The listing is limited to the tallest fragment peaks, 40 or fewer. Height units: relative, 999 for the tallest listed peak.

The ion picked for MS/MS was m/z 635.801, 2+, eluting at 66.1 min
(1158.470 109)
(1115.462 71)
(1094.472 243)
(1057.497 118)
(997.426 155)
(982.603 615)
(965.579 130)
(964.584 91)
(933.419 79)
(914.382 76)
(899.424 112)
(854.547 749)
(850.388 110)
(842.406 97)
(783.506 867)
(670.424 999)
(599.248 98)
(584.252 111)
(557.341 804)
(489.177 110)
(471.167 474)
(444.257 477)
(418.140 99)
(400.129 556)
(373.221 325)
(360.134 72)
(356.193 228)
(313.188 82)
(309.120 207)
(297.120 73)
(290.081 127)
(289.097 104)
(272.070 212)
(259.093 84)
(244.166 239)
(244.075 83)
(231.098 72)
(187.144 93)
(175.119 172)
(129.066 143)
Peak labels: {"244.17": "y2", "899.42": "y8", "842.41": "y7", "259.09": "b2", "231.10": "a2"}
Leading candidate: EELGPEWADPK
Reliability: probable, 90%
Modified residues: none; Intensity explained: 6%; Bond coverage: 4 of 10; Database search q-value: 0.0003; Neutral mass: 1269.587 Da; Order not shown by the fragments: P5-D9, P10-K11
Probably mixed in: EC(cam)QALILAPTR (2+), giving y1 175.12, b2 290.08, y3 373.22, b3 418.14, y4 444.26, b4 489.18, y5 557.34, y6 670.42, y7 783.51, y8 854.55, y9 982.60

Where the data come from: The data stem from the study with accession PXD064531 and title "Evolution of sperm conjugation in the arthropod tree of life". The sample: organism: Cuerna striata; material: spermatostyles (pooled from several males); extract: SDS-PAGE gel slice, in-gel tryptic digest; fraction: gel slice 3. Protease used: trypsin. Which instrument? Orbitrap Fusion Lumos.